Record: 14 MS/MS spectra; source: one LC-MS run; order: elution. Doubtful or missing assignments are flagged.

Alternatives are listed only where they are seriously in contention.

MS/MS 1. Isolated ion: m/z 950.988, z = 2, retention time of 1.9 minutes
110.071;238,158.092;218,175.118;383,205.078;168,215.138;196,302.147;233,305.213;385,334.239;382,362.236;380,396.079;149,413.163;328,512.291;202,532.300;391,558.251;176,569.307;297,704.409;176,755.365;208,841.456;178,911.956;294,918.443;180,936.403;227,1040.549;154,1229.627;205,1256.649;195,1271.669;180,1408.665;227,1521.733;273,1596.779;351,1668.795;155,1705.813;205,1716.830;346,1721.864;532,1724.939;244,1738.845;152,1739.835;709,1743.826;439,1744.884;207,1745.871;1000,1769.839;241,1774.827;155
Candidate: [TMTpro]-GP[Oxidation]P[Oxidation]GESGAAGPTGPIGSR [35%]
Matched peaks:
110.071;238 [none],158.092;218 [y1-NH3+],175.118;383 [y1+],205.078;168 [none],215.138;196 [none],302.147;233 [y3-NH3+],305.213;385 [intact tag],334.239;382 [a1+],362.236;380 [b1+],396.079;149 [none],413.163;328 [none],512.291;202 [y5-NH3+],532.300;391 [none],558.251;176 [none],569.307;297 [y6-NH3+],704.409;176 [none],755.365;208 [none],841.456;178 [y9+],911.956;294 [none],918.443;180 [b7+],936.403;227 [none],1040.549;154 [y12+],1229.627;205 [none],1256.649;195 [none],1271.669;180 [none],1408.665;227 [y16-H2O+],1521.733;273 [y17-H2O+],1596.779;351 [none],1668.795;155 [none],1705.813;205 [none],1716.830;346 [none],1721.864;532 [none],1724.939;244 [none],1738.845;152 [none],1739.835;709 [none],1743.826;439 [none],1744.884;207 [none],1745.871;1000 [none],1769.839;241 [none],1774.827;155 [none]

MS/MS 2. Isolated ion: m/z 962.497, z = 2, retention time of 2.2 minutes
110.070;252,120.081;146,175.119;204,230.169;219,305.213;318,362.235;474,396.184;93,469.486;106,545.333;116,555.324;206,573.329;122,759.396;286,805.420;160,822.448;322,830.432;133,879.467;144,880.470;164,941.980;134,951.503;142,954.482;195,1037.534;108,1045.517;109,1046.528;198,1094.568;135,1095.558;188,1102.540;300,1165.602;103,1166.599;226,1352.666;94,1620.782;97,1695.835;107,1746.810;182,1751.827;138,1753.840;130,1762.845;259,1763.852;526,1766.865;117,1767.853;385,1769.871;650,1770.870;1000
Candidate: [TMTpro]-GPNGEAGSAGPP[Oxidation]GPP[Oxidation]GLR [65%]
Matched peaks:
110.070;252 [none],120.081;146 [none],175.119;204 [y1+],230.169;219 [none],305.213;318 [intact tag],362.235;474 [b1+],396.184;93 [none],469.486;106 [none],545.333;116 [a3+],555.324;206 [y5+],573.329;122 [b3+],759.396;286 [b5+],805.420;160 [y8-NH3+],822.448;322 [y8+],830.432;133 [b6+],879.467;144 [y9+],880.470;164 [none],941.980;134 [none],951.503;142 [none],954.482;195 [none],1037.534;108 [y11+],1045.517;109 [b9+],1046.528;198 [none],1094.568;135 [y12+],1095.558;188 [none],1102.540;300 [b10+],1165.602;103 [y13+],1166.599;226 [none],1352.666;94 [none],1620.782;97 [none],1695.835;107 [none],1746.810;182 [none],1751.827;138 [none],1753.840;130 [none],1762.845;259 [none],1763.852;526 [none],1766.865;117 [none],1767.853;385 [none],1769.871;650 [none],1770.870;1000 [none]

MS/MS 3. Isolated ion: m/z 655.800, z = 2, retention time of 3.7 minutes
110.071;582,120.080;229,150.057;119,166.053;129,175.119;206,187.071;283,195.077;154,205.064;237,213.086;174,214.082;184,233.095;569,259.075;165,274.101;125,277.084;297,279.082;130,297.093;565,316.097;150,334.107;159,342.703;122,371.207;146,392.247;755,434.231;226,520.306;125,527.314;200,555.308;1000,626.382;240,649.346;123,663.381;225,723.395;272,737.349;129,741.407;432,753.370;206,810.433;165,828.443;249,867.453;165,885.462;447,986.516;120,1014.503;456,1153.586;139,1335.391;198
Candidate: [TMTpro]-SYVSSGEM[Oxidation]M [85%] / [TMTpro]-SYVSSGEMM[Oxidation] [10%]
Mods: a TMTpro tag on the N-terminus and oxidation on M8 | Calculated mass: 1309.5855 Da | Species: Homo sapiens | Termini: one end was not made by the enzyme
Matched peaks (best match):
110.071;582 [none],120.080;229 [none],150.057;119 [y1+],166.053;129 [none],175.119;206 [none],187.071;283 [internal GE],195.077;154 [none],205.064;237 [none],213.086;174 [none],214.082;184 [none],233.095;569 [y2-CH4SO+],259.075;165 [internal EM[Oxidation]-H2O],274.101;125 [internal SGE],277.084;297 [internal EM[Oxidation]],279.082;130 [y2-H2O+],297.093;565 [y2+],316.097;150 [internal GEM[Oxidation]-H2O],334.107;159 [internal GEM[Oxidation]],342.703;122 [none],371.207;146 [none],392.247;755 [b1+],434.231;226 [none],520.306;125 [none],527.314;200 [a2+],555.308;1000 [b2+],626.382;240 [a3+],649.346;123 [none],663.381;225 [none],723.395;272 [b4-H2O+],737.349;129 [none],741.407;432 [b4+],753.370;206 [none],810.433;165 [b5-H2O+],828.443;249 [b5+],867.453;165 [b6-H2O+],885.462;447 [b6+],986.516;120 [none],1014.503;456 [b7+],1153.586;139 [none],1335.391;198 [none]

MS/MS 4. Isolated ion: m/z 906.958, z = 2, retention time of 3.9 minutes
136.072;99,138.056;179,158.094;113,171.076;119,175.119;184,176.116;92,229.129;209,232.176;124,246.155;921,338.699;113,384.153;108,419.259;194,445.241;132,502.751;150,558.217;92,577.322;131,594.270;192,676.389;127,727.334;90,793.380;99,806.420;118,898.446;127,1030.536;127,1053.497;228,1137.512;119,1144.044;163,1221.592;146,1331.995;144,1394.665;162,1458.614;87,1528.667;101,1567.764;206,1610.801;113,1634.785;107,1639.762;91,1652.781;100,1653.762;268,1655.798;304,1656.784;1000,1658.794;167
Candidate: [TMTpro]-NGTVTENMSLTDAR [85%]
Mods: a TMTpro tag on the N-terminus | Calculated mass: 1811.9008 Da | Species: Homo sapiens | Termini: one end was not made by the enzyme
Matched peaks:
136.072;99 [none],138.056;179 [none],158.094;113 [y1-NH3+],171.076;119 [none],175.119;184 [y1+],176.116;92 [none],229.129;209 [y2-NH3+],232.176;124 [none],246.155;921 [y2+],338.699;113 [none],384.153;108 [none],419.259;194 [b1+],445.241;132 [none],502.751;150 [none],558.217;92 [none],577.322;131 [b3+],594.270;192 [none],676.389;127 [b4+],727.334;90 [none],793.380;99 [y7+],806.420;118 [none],898.446;127 [precursor-NH3++],1030.536;127 [none],1053.497;228 [none],1137.512;119 [y10+],1144.044;163 [none],1221.592;146 [b9-NH3+],1331.995;144 [none],1394.665;162 [y13+],1458.614;87 [none],1528.667;101 [none],1567.764;206 [b12+],1610.801;113 [none],1634.785;107 [none],1639.762;91 [none],1652.781;100 [none],1653.762;268 [none],1655.798;304 [none],1656.784;1000 [none],1658.794;167 [none]

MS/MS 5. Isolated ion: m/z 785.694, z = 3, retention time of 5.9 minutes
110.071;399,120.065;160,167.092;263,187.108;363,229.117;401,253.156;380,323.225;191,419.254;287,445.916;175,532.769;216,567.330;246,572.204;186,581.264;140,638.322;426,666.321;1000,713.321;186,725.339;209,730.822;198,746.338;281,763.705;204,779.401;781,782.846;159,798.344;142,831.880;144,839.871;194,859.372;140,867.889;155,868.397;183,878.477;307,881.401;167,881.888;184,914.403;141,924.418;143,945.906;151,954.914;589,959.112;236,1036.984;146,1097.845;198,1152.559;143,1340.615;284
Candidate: [TMTpro]-NSC[Carbamidomethyl]IVC[Carbamidomethyl]NMGHSNTEIDVT [99%]
Mods: a TMTpro tag on the N-terminus, carbamidomethylation on C3 and carbamidomethylation on C6 | Calculated mass: 2354.0626 Da | Species: Homo sapiens | Termini: one end was not made by the enzyme
Matched peaks:
110.071;399 [imm(H)],120.065;160 [y1+],167.092;263 [none],187.108;363 [none],229.117;401 [internal ID],253.156;380 [none],323.225;191 [none],419.254;287 [b1+],445.916;175 [none],532.769;216 [none],567.330;246 [none],572.204;186 [none],581.264;140 [none],638.322;426 [a3+],666.321;1000 [b3+],713.321;186 [none],725.339;209 [none],730.822;198 [b10-NH3++],746.338;281 [none],763.705;204 [none],779.401;781 [b4+],782.846;159 [b11++],798.344;142 [none],831.880;144 [none],839.871;194 [b12++],859.372;140 [none],867.889;155 [none],868.397;183 [none],878.477;307 [b5+],881.401;167 [b13-H2O++],881.888;184 [b13-NH3++],914.403;141 [none],924.418;143 [none],945.906;151 [b14-H2O++],954.914;589 [b14++],959.112;236 [none],1036.984;146 [none],1097.845;198 [none],1152.559;143 [b7+],1340.615;284 [b9+]

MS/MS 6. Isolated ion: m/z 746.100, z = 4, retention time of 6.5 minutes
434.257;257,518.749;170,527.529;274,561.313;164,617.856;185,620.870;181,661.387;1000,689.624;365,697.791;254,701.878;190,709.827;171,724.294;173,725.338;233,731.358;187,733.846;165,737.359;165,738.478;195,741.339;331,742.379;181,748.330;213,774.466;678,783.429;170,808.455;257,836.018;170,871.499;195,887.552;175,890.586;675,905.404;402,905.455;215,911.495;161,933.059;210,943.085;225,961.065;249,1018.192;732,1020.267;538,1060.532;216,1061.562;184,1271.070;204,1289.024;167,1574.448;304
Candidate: not identified

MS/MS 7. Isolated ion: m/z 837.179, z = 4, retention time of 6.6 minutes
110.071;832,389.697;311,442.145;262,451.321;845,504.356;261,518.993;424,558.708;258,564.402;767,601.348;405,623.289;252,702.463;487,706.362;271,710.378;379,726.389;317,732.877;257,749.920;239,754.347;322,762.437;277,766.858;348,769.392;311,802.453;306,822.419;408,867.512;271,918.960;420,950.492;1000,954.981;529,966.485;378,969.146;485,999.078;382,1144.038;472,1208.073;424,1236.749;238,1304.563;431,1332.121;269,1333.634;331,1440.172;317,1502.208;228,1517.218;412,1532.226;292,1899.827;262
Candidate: [TMTpro]-TEQDETGK[TMTpro]WNEDEDQMVHLK[TMTpro] picked at isotope +1 [60%]
Matched peaks:
110.071;832 [imm(H)],389.697;311 [none],442.145;262 [none],451.321;845 [y1+],504.356;261 [none],518.993;424 [none],558.708;258 [none],564.402;767 [y2+],601.348;405 [none],623.289;252 [none],702.463;487 [none],706.362;271 [none],710.378;379 [none],726.389;317 [none],732.877;257 [none],749.920;239 [none],754.347;322 [none],762.437;277 [none],766.858;348 [none],769.392;311 [none],802.453;306 [none],822.419;408 [y11-H2O++],867.512;271 [none],918.960;420 [none],950.492;1000 [none],954.981;529 [b11-H2O++],966.485;378 [none],969.146;485 [none],999.078;382 [none],1144.038;472 [none],1208.073;424 [none],1236.749;238 [none],1304.563;431 [none],1332.121;269 [none],1333.634;331 [none],1440.172;317 [none],1502.208;228 [none],1517.218;412 [none],1532.226;292 [none],1899.827;262 [none]

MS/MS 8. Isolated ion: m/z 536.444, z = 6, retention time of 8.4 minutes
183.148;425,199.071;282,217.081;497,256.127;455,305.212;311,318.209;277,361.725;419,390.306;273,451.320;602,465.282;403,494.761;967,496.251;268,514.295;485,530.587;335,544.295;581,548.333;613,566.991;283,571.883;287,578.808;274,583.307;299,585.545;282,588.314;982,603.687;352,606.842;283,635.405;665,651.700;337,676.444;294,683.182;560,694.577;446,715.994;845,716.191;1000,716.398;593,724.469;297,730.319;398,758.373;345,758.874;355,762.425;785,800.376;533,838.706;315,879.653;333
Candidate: [TMTpro]-DRWPEVSPEDTQSLSLSEESPSK[TMTpro] picked at isotope +2 [90%]
Mods: a TMTpro tag on the N-terminus and a TMTpro tag on K23 | Calculated mass: 3210.6178 Da | Species: Homo sapiens
Matched peaks:
183.148;425 [none],199.071;282 [none],217.081;497 [none],256.127;455 [none],305.212;311 [intact tag],318.209;277 [y3++],361.725;419 [y4++],390.306;273 [none],451.320;602 [y1+],465.282;403 [none],494.761;967 [b5++],496.251;268 [none],514.295;485 [none],530.587;335 [none],544.295;581 [b6++],548.333;613 [none],566.991;283 [none],571.883;287 [none],578.808;274 [b7-H2O++],583.307;299 [none],585.545;282 [none],588.314;982 [none],603.687;352 [none],606.842;283 [none],635.405;665 [y3+],651.700;337 [none],676.444;294 [none],683.182;560 [none],694.577;446 [none],715.994;845 [none],716.191;1000 [none],716.398;593 [none],724.469;297 [none],730.319;398 [none],758.373;345 [b10++],758.874;355 [b10++ isotope],762.425;785 [b3+],800.376;533 [b11-NH3++],838.706;315 [none],879.653;333 [none]

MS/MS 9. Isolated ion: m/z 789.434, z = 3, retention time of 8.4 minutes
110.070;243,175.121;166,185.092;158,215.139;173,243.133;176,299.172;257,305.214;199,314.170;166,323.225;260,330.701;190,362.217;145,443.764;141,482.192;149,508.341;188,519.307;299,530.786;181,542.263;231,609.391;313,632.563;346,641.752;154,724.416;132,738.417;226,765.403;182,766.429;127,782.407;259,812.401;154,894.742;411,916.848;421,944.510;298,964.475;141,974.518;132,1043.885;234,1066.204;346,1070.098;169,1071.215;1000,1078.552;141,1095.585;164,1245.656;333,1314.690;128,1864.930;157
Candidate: LEAELAAHEPAIQGVLDTGK[TMTpro] [90%]
Mods: a TMTpro tag on K20 | Calculated mass: 2365.2814 Da | Species: Homo sapiens
Matched peaks:
110.070;243 [imm(H)],175.121;166 [none],185.092;158 [none],215.139;173 [a2+],243.133;176 [b2+],299.172;257 [internal IQG],305.214;199 [intact tag],314.170;166 [b3+],323.225;260 [none],330.701;190 [none],362.217;145 [none],443.764;141 [none],482.192;149 [none],508.341;188 [y2+],519.307;299 [none],530.786;181 [none],542.263;231 [none],609.391;313 [y3+],632.563;346 [none],641.752;154 [none],724.416;132 [y4+],738.417;226 [none],765.403;182 [b15++],766.429;127 [y12++],782.407;259 [none],812.401;154 [none],894.742;411 [none],916.848;421 [none],944.510;298 [none],964.475;141 [b9+],974.518;132 [none],1043.885;234 [none],1066.204;346 [none],1070.098;169 [none],1071.215;1000 [none],1078.552;141 [none],1095.585;164 [none],1245.656;333 [b12+],1314.690;128 [none],1864.930;157 [none]

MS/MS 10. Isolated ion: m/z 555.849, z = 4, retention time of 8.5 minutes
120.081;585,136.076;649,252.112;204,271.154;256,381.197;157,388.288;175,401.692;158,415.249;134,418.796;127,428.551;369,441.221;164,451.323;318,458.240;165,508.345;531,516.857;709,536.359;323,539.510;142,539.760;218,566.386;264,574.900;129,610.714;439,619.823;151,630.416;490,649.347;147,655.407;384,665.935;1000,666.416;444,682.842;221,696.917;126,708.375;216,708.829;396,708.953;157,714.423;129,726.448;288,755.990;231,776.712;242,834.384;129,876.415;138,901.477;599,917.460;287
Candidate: [TMTpro]-K[TMTpro]VPVVQAYAFGK[TMTpro] picked at isotope +1 [99%]
Mods: a TMTpro tag on the N-terminus, a TMTpro tag on K1 and a TMTpro tag on K12 | Calculated mass: 2218.3659 Da | Species: Homo sapiens
Matched peaks:
120.081;585 [imm(F)],136.076;649 [imm(Y)],252.112;204 [none],271.154;256 [none],381.197;157 [none],388.288;175 [none],401.692;158 [none],415.249;134 [none],418.796;127 [b2++],428.551;369 [none],441.221;164 [none],451.323;318 [y1+],458.240;165 [none],508.345;531 [y2+],516.857;709 [b4++],536.359;323 [none],539.510;142 [none],539.760;218 [none],566.386;264 [b5++],574.900;129 [none],610.714;439 [none],619.823;151 [none],630.416;490 [b6++],649.347;147 [none],655.407;384 [y3+],665.935;1000 [b7++],666.416;444 [none],682.842;221 [none],696.917;126 [none],708.375;216 [none],708.829;396 [none],708.953;157 [none],714.423;129 [none],726.448;288 [y4+],755.990;231 [none],776.712;242 [none],834.384;129 [none],876.415;138 [none],901.477;599 [none],917.460;287 [none]

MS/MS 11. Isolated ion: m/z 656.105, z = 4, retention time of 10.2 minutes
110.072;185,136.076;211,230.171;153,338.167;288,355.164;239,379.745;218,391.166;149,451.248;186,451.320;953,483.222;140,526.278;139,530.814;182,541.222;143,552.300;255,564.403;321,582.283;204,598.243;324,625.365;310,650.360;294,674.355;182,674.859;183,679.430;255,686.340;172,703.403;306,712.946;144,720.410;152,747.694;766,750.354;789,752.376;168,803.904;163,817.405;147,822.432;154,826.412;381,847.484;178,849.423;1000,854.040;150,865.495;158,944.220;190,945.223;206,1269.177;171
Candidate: [TMTpro]-GDDTGVLLPTPGEAQDADLK[TMTpro] picked at isotope +1 [90%]
Mods: a TMTpro tag on the N-terminus and a TMTpro tag on K20 | Calculated mass: 2619.3889 Da | Species: Homo sapiens
Matched peaks:
110.072;185 [none],136.076;211 [none],230.171;153 [none],338.167;288 [none],355.164;239 [none],379.745;218 [none],391.166;149 [none],451.248;186 [none],451.320;953 [y1+],483.222;140 [internal PGEAQ],526.278;139 [none],530.814;182 [none],541.222;143 [none],552.300;255 [none],564.403;321 [y2+],582.283;204 [none],598.243;324 [internal PGEAQD],625.365;310 [none],650.360;294 [none],674.355;182 [y10++],674.859;183 [y10++ isotope],679.430;255 [y3+],686.340;172 [none],703.403;306 [none],712.946;144 [none],720.410;152 [none],747.694;766 [none],750.354;789 [b5+],752.376;168 [none],803.904;163 [none],817.405;147 [none],822.432;154 [none],826.412;381 [none],847.484;178 [y5-H2O+],849.423;1000 [b6+],854.040;150 [none],865.495;158 [y5+],944.220;190 [none],945.223;206 [none],1269.177;171 [none]

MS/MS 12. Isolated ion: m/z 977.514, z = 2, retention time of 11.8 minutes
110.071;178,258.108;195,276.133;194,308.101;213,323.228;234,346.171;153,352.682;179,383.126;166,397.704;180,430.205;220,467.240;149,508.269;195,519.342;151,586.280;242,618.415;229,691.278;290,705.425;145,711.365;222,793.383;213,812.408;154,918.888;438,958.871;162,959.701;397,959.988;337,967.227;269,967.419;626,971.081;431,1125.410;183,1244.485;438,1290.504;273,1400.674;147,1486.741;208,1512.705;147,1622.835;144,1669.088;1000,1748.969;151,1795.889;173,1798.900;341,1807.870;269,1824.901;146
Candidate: [TMTpro]-YQDTIQQLENELR [55%]
Matched peaks:
110.071;178 [none],258.108;195 [none],276.133;194 [none],308.101;213 [none],323.228;234 [none],346.171;153 [none],352.682;179 [none],383.126;166 [none],397.704;180 [none],430.205;220 [none],467.240;149 [none],508.269;195 [none],519.342;151 [none],586.280;242 [none],618.415;229 [none],691.278;290 [none],705.425;145 [none],711.365;222 [b3+],793.383;213 [none],812.408;154 [b4+],918.888;438 [none],958.871;162 [none],959.701;397 [none],959.988;337 [none],967.227;269 [none],967.419;626 [none],971.081;431 [none],1125.410;183 [none],1244.485;438 [none],1290.504;273 [none],1400.674;147 [none],1486.741;208 [y12+],1512.705;147 [none],1622.835;144 [none],1669.088;1000 [none],1748.969;151 [none],1795.889;173 [none],1798.900;341 [none],1807.870;269 [none],1824.901;146 [none]

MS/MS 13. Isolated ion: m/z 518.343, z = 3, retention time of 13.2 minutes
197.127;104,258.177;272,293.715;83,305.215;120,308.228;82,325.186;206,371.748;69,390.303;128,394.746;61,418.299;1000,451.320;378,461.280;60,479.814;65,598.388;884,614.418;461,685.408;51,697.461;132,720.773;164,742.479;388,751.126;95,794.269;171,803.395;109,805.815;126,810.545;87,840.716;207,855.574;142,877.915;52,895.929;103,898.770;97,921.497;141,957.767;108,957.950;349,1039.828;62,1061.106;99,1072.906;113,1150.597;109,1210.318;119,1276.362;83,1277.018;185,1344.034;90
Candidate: [TMTpro]-IPVQLVFK[TMTpro] picked at isotope +1 [99%]
Mods: a TMTpro tag on the N-terminus and a TMTpro tag on K8 | Calculated mass: 1551.0045 Da | Species: Homo sapiens
Matched peaks:
197.127;104 [internal PV],258.177;272 [none],293.715;83 [none],305.215;120 [intact tag],308.228;82 [none],325.186;206 [internal PVQ],371.748;69 [none],390.303;128 [a1+],394.746;61 [none],418.299;1000 [b1+],451.320;378 [y1+],461.280;60 [none],479.814;65 [none],598.388;884 [y2+],614.418;461 [b3+],685.408;51 [none],697.461;132 [y3+],720.773;164 [none],742.479;388 [b4+],751.126;95 [none],794.269;171 [none],803.395;109 [none],805.815;126 [none],810.545;87 [y4+],840.716;207 [none],855.574;142 [b5+],877.915;52 [none],895.929;103 [none],898.770;97 [none],921.497;141 [none],957.767;108 [none],957.950;349 [none],1039.828;62 [none],1061.106;99 [none],1072.906;113 [none],1150.597;109 [none],1210.318;119 [none],1276.362;83 [none],1277.018;185 [none],1344.034;90 [none]

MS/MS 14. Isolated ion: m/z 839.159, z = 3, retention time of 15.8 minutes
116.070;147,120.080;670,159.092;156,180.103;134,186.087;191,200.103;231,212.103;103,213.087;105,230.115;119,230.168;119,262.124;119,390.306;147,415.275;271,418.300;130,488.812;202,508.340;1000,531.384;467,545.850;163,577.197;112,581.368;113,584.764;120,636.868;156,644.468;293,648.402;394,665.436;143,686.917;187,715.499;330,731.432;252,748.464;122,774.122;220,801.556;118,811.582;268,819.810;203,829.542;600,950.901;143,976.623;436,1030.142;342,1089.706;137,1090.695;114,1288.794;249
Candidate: [TMTpro]-ILLANFLAQ[Deamidated]TEALM[Oxidation]RGK[TMTpro] picked at isotope +1 [80%] / [TMTpro]-ILLANFLAQTEALM[Oxidation]RGK[TMTpro] picked at isotope +2 [10%]
Species: Homo sapiens
Matched peaks (best match):
116.070;147 [none],120.080;670 [imm(F)],159.092;156 [none],180.103;134 [none],186.087;191 [internal AN],200.103;231 [none],212.103;103 [none],213.087;105 [none],230.115;119 [none],230.168;119 [none],262.124;119 [none],390.306;147 [a1+],415.275;271 [none],418.300;130 [b1+],488.812;202 [none],508.340;1000 [y2+],531.384;467 [b2+],545.850;163 [none],577.197;112 [none],581.368;113 [none],584.764;120 [none],636.868;156 [none],644.468;293 [b3+],648.402;394 [none],665.436;143 [none],686.917;187 [none],715.499;330 [b4+],731.432;252 [none],748.464;122 [none],774.122;220 [none],801.556;118 [a5+],811.582;268 [none],819.810;203 [none],829.542;600 [b5+],950.901;143 [none],976.623;436 [b6+],1030.142;342 [none],1089.706;137 [b7+],1090.695;114 [none],1288.794;249 [none]

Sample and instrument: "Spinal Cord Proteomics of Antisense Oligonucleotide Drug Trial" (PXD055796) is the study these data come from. The specimen is from Homo sapiens. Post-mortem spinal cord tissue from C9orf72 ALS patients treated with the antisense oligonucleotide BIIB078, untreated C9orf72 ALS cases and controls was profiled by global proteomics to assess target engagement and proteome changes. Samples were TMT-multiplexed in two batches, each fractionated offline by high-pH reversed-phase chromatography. The digesting enzyme was trypsin. MS2 spectra: HCD, acquired on Orbitrap Astral.